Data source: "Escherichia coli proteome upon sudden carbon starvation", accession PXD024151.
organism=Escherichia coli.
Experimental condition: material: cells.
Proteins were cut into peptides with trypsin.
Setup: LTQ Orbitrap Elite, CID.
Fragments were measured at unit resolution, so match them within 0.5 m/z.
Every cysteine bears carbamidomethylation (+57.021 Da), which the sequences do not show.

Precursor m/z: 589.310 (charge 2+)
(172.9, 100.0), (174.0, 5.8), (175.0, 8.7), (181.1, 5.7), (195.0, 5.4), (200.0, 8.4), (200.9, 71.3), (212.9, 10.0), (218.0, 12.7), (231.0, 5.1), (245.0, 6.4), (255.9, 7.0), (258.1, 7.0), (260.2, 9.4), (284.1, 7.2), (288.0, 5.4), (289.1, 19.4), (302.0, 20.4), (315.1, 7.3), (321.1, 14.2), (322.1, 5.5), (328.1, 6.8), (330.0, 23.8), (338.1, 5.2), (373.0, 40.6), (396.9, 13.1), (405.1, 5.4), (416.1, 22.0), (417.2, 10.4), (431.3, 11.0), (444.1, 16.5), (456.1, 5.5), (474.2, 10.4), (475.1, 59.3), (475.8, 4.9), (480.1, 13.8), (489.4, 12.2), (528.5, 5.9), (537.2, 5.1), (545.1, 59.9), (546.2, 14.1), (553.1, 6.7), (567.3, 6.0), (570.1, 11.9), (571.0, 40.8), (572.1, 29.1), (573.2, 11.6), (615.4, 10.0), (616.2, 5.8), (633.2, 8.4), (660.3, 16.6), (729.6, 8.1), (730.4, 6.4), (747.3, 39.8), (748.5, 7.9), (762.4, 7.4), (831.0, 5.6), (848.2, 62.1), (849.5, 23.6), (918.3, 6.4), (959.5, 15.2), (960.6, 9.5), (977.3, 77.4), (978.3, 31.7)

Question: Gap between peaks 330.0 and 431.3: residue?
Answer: It works out to 101.3, which fits threonine (T) (residue mass 101.0).

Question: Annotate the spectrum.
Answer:
* 260.2 = y2 +LK
* 416.1 = y3 +R
* 545.1 = y4 +E
* 660.3 = y5 +D
* 747.3 = y6 +S
* 848.2 = y7 +T
* 977.3 = y8 +E
* 489.4 = y8++
* 200.9 = b2 +TV
* 330.0 = b3 +E
* 431.3 = b4 +T
* 633.2 = b6 +SD
* 918.3 = b8 +ER
* 172.9 = a2
* 302.0 = a3
* 546.2 = y4 13C
* 748.5 = y6 13C
* 978.3 = y8 13C

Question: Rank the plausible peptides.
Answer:
1. TVETSDERLK 99%